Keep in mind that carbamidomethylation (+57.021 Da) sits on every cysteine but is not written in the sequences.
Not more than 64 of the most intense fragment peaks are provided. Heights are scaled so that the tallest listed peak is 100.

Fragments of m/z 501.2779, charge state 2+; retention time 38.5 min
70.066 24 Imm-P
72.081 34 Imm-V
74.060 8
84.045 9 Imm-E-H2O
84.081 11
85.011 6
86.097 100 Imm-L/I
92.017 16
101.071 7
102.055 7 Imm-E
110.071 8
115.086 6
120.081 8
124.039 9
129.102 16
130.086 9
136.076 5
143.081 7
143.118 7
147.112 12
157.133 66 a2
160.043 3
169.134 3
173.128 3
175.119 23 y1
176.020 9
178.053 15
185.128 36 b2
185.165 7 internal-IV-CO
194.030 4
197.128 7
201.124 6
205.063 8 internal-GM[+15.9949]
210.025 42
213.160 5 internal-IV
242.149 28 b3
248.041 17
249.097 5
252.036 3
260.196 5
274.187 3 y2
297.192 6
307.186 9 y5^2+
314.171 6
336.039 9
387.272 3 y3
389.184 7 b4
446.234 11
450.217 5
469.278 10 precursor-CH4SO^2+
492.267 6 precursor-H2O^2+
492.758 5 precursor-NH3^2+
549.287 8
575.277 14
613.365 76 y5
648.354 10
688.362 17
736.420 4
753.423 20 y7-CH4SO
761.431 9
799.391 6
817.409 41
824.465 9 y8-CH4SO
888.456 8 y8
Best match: LAGM[+15.9949]PEIVR - very high
Calculated monoisotopic mass: 1000.5376 Da; Error: +3.7 ppm; Intensity explained: 55%; Bond coverage: 7 of 8; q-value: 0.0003; Protein match: Oligoribonuclease (RAM_36335, A0A9R0P3T5); Location: 41-49; Order not shown by the fragments: P5-E6

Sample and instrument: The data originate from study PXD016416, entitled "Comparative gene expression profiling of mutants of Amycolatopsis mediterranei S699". The sample was sourced from Amycolatopsis mediterranei S699. Recorded for this sample: material: cells. Proteolysis: trypsin. For these measurements the instrument was Q Exactive.